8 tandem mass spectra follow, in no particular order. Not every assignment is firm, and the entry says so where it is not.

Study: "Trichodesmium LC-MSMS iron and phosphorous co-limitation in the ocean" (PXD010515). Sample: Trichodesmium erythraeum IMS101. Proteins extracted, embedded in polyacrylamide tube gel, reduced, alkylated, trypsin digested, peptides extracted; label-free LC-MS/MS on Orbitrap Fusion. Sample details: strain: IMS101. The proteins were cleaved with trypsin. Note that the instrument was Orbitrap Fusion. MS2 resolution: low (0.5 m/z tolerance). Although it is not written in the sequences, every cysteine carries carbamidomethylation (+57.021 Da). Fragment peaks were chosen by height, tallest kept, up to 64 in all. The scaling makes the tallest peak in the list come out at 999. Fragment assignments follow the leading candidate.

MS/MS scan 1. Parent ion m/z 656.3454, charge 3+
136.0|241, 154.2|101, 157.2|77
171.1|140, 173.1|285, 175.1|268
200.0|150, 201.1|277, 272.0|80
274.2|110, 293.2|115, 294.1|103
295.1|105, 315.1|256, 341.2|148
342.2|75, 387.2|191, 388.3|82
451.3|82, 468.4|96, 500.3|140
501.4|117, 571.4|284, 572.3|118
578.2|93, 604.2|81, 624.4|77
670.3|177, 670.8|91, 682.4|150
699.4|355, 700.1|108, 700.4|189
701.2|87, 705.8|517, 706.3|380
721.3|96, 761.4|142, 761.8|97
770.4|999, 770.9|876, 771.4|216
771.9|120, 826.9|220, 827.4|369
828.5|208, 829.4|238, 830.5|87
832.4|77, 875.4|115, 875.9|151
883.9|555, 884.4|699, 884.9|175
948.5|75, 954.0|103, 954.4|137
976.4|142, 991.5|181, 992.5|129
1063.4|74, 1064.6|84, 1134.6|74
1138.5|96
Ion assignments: none made
Potential peptides: not identified

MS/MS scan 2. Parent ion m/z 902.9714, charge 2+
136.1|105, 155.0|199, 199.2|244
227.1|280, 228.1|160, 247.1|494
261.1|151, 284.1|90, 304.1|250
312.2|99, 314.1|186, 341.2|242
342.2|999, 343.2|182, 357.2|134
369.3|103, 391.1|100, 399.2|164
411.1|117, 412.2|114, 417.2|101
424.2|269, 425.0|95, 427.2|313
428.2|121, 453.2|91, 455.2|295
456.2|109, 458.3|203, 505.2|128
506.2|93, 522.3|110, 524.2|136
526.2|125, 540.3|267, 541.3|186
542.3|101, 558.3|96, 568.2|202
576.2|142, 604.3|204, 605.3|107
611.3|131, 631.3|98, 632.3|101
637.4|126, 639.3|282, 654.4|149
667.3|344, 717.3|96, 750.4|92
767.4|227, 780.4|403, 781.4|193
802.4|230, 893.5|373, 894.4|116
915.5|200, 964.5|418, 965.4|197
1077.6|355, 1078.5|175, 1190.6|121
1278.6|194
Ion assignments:
- 261.1: y3
- 424.2: y4
- 667.3: y6
- 780.4: y7
- 893.5: y8
- 964.5: y9
- 1077.6: y10
- 1190.6: y11
- 136.1: immonium Y
- 425.0: y4 13C
- 781.4: y7 13C
- 965.4: y9 13C
- 1078.5: y10 13C
Potential peptides:
1) SSVPEDLLAIINEYGGK (0.99)
Error: +1.6 ppm; Residues the ladder does not order: S1-D6, N12-E13, G15-K17

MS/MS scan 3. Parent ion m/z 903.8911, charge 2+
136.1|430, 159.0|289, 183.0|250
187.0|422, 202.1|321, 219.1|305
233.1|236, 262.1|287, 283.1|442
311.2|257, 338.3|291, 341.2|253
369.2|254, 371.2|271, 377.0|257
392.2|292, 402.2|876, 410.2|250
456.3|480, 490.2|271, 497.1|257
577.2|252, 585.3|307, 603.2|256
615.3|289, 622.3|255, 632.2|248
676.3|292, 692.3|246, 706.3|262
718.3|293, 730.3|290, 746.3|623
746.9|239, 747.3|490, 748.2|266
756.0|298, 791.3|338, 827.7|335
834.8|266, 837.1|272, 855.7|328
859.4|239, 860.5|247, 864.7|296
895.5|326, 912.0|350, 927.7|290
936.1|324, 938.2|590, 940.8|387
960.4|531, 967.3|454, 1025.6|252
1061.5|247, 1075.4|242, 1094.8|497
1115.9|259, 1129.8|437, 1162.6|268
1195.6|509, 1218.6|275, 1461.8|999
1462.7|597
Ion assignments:
- 262.1: y2
- 377.0: y3
- 490.2: y4
- 603.2: y5
- 718.3: y6
- 1218.6: y11
- 311.2: b2
- 676.3: b5
- 791.3: b6
- 456.3: b3-H2O
- 283.1: a2
- 136.1: immonium Y
Potential peptides:
1) M[+15.9949]YYDSDANLDILN[+0.9840]DK (0.98)
Error: +0.6 ppm; Residues the ladder does not order: M1-Y2, Y3-D4, A7-L9, D14-K15

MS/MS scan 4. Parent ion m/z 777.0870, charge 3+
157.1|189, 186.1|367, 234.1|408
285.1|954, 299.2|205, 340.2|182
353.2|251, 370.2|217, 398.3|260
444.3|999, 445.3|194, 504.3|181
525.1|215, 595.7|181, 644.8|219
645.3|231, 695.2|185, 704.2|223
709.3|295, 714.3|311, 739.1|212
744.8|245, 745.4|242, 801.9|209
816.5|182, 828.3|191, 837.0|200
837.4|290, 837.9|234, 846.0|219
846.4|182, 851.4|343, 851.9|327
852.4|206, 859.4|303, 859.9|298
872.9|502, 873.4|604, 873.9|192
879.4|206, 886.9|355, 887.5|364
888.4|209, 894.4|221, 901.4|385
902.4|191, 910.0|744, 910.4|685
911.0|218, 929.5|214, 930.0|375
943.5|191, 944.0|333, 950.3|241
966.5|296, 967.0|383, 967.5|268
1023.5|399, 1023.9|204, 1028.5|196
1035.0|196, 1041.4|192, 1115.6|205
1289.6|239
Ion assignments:
- 234.1: y2
- 444.3: y4
- 1289.6: y12
- 645.3: y12++
- 859.4: y17++
- 910.0: y18++
- 966.5: y19++
- 1023.5: y20++
- 1115.6: y22++
- 157.1: b2
- 285.1: b3
- 398.3: b4
- 709.3: b14++
- 851.4: b17++
- 886.9: b18++
- 944.0: b19++
- 894.4: y9-H2O
- 837.4: b9-H2O
- 445.3: y4 13C
Potential peptides:
1) VGQLITSGVNAPLEIGNALPLSK with a calcium ion in place of two protons (+37.947 Da) (unlocalised) (0.40)
2) something else (0.60)

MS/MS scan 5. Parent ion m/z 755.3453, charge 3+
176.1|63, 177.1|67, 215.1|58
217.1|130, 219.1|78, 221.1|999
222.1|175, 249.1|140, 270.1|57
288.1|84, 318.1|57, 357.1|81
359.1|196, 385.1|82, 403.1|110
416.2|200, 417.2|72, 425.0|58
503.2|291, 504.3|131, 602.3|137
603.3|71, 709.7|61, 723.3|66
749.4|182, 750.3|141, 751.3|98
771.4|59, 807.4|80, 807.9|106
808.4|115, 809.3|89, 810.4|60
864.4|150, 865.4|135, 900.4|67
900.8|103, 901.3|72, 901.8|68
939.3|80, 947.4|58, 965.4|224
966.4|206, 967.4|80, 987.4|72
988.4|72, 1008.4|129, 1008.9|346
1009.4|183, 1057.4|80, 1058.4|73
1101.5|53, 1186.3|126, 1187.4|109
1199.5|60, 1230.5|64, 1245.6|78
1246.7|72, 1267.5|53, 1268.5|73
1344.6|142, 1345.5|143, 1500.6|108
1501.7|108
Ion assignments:
- 359.1: y3
- 416.2: y4
- 503.2: y5
- 602.3: y6
- 749.4: y7
- 864.4: y8
- 965.4: y9
- 1344.6: y12
- 1500.6: y14
- 807.4: y15++
- 900.8: y17++
- 1008.9: y19++
- 249.1: b2
- 1186.3: b11
- 947.4: y9-H2O
- 318.1: b3-H2O
- 221.1: a2
- 417.2: y4 13C
- 504.3: y5 13C
- 603.3: y6 13C
- 1187.4: b11 13C
- 1345.5: y12 13C
- 1501.7: y14 13C
Potential peptides:
1) TFSEADLGVDEITDFVSGPDK, carrying a sodium ion in place of a proton (+21.982 Da) at an undetermined site (0.90)

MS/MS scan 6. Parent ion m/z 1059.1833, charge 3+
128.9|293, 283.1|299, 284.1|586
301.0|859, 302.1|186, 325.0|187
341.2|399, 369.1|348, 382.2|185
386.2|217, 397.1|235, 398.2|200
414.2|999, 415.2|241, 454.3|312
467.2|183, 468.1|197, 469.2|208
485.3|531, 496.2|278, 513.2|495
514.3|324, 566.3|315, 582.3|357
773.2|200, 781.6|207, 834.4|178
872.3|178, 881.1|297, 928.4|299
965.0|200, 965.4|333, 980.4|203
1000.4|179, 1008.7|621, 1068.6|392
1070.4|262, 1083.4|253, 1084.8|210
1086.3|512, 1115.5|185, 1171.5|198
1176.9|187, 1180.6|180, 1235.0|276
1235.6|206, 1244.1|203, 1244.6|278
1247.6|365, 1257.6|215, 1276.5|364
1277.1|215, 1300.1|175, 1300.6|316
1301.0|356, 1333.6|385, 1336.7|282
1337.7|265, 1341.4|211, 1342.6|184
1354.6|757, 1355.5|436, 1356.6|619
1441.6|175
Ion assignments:
- 284.1: y2
- 341.2: y3
- 454.3: y4
- 582.3: y5
- 1257.6: y11
- 1354.6: y12
- 965.4: y17++
- 301.0: b3
- 414.2: b4
- 513.2: b5
- 1247.6: b12
- 1336.7: y12-H2O
- 397.1: b4-NH3
- 496.2: b5-NH3
- 1115.5: b11-NH3
- 386.2: a4
- 485.3: a5
- 415.2: b4 13C
- 1355.5: y12 13C
Potential peptides:
1) N[+0.9840]GQLVIGANYTDEM[+15.9949]GLKPGDEFNIQLGHK (0.85)
2) NGQ[+0.9840]LVIGANYTDEM[+15.9949]GLKPGDEFNIQLGHK (0.05)
Too few site-determining ions to place the modification firmly.
Error: -0.3 ppm; Residues the ladder does not order: N1-Q3, I6-D12, E13-K17, G19-I24, H28-K29

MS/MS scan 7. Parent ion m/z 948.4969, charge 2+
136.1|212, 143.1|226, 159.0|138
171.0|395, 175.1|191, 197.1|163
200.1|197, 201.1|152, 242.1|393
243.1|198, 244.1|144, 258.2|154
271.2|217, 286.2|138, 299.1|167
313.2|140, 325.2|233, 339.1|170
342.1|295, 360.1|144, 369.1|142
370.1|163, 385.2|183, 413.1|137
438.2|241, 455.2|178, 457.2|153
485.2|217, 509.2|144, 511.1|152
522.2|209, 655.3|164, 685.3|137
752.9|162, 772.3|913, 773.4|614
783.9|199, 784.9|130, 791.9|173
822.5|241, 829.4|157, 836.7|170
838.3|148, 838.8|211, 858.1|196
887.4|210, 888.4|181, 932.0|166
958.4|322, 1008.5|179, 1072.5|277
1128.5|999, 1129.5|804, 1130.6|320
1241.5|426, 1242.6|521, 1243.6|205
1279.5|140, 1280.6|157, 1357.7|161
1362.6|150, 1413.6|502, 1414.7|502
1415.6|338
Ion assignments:
- 175.1: y1
- 685.3: y5
- 772.3: y6
- 887.4: y7
- 958.4: y8
- 1128.5: y10
- 1241.5: y11
- 1413.6: y13
- 171.0: b2
- 242.1: b3
- 313.2: b4
- 370.1: b5
- 655.3: b8
- 1357.7: b15-NH3
- 143.1: a2
- 455.2: a6
- 342.1: a5 or y3-NH3
- 522.2: y4 or b7-H2O
- 136.1: immonium Y
- 1129.5: y10 13C
- 1414.7: y13 13C
Potential peptides:
1) AVAAGIGDIGLAN[+0.9840]SYYLAR (0.98)
Error: +0.2 ppm; Residues the ladder does not order: A1-V2, G7-D8, G10-L11, Y15-A18

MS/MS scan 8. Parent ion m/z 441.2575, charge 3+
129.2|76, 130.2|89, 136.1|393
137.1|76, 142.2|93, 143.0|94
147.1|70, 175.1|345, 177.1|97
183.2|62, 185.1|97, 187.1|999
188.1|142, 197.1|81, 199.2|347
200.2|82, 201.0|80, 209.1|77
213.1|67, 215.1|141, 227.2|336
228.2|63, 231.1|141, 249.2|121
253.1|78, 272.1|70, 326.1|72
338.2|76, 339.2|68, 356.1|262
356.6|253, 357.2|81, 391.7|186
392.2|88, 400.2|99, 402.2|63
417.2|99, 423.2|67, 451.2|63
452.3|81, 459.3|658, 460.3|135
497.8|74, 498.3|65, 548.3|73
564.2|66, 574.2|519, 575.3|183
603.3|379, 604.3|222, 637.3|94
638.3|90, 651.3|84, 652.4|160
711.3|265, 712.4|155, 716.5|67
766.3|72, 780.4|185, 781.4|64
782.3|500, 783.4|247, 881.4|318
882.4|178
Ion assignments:
- 175.1: y1
- 402.2: y3
- 459.3: y4
- 574.2: y5
- 711.3: y6
- 356.1: y6++
- 782.3: y7
- 391.7: y7++
- 881.4: y8
- 497.8: y9++
- 215.1: b2
- 272.1: y2-NH3
- 197.1: b2-H2O
- 187.1: a2
- 460.3: y4 13C
- 575.3: y5 13C
- 712.4: y6 13C
- 783.4: y7 13C
- 882.4: y8 13C
Potential peptides:
1) TILLVAHN[+0.9840]GINR (0.95)
Error: -0.5 ppm; Residues the ladder does not order: T1-I2, I10-N11